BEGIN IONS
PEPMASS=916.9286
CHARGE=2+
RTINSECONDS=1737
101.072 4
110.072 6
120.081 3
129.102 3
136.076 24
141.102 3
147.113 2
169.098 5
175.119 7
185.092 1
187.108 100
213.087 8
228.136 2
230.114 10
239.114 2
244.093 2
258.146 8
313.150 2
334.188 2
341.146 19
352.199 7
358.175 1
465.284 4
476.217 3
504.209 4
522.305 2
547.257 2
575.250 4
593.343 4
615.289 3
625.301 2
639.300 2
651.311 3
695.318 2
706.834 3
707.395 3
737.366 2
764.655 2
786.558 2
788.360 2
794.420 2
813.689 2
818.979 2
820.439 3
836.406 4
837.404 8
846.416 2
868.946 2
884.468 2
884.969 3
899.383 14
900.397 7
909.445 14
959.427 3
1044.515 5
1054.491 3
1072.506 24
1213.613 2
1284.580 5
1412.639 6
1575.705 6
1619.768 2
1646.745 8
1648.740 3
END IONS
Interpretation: ITHLGANSDYPDQYAPA
Assignment confidence: 0.99
Not ruled out: none found
PTMs: none | Chemical formula: C81H117N21O28 | Mass error: +2.7 ppm | Backbone bonds with an ion: 12 of 16 | Observed mass: 1831.843 Da | Peptide ends: one end was not made by the enzyme
Labelled peaks: y2+ 187.108; y3+ 258.146; b3+ 352.199; b4+ 465.284; b5+ 522.305; b6+ 593.343; b7+ 707.395; b8+ 794.420; b9+ 909.445; b10+ 1072.506; b12+ 1284.580; b13+ 1412.639; b13++ 706.834; b14+ 1575.705; b14++ 788.360; b15+ 1646.745; y2-H2O+ 169.098; b3-H2O+ 334.188; b10-H2O+ 1054.491; a10+ 1044.515; int PD-CO 185.092; int PD 213.087; int TH 239.114; int DQ 244.093; int PDQ 341.146; int YPDQ 504.209; int PDQYA 575.250; immonium Q 101.072; immonium H 110.072; immonium Y 136.076

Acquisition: The protein sample was treated with trypsin for digestion. The data come from Q Exactive.